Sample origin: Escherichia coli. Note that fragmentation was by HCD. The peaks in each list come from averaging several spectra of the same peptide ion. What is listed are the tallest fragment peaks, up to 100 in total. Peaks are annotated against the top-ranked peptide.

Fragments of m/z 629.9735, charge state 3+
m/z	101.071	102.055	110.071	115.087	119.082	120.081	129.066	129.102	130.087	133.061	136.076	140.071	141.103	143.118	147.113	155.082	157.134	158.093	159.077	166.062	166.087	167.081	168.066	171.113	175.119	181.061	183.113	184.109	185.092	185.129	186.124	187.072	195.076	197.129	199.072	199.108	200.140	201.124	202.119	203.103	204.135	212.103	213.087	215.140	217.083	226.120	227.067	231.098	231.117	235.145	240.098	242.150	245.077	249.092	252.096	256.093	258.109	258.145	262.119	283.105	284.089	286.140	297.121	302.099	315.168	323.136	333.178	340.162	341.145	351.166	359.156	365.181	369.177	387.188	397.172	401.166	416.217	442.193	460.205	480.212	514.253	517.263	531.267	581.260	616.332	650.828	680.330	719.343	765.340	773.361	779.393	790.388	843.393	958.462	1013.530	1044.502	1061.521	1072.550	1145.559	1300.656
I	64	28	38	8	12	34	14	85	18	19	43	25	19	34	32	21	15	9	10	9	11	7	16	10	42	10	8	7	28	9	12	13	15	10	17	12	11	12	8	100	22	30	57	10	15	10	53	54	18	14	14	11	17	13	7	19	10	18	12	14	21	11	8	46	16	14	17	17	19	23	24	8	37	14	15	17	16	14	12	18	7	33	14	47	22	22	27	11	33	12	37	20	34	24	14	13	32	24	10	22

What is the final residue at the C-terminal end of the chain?
N (asparagine).

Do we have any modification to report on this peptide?
Yes; a sodium ion in place of a proton on D15.

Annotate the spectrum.
y1 +N = 133.06 | y4 +D[Cation:Na]IP = 480.21 | y7 +PTS = 765.34 | y10 +PAK = 1061.52 | y10 2+ = 531.27 | y13 +PAA = 1300.66 | y13 2+ = 650.83 | b2 +TE = 231.10 | b3 +Q = 359.16 | b4 +T = 460.21 | b15 2+ = 773.36 | y2-H2O = 212.10 | y10-NH3 = 1044.50 | b2-H2O = 213.09 | b3-H2O = 341.15 | b4-H2O = 442.19 | a2 = 203.10 | int. PTS = 286.14 | imm(Q) = 101.07 | imm(E) = 102.06

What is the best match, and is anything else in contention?
TEQTQPAAPAKPTSDIPN with a sodium ion in place of a proton (+21.982 Da); the site is not settled (prob. 99%)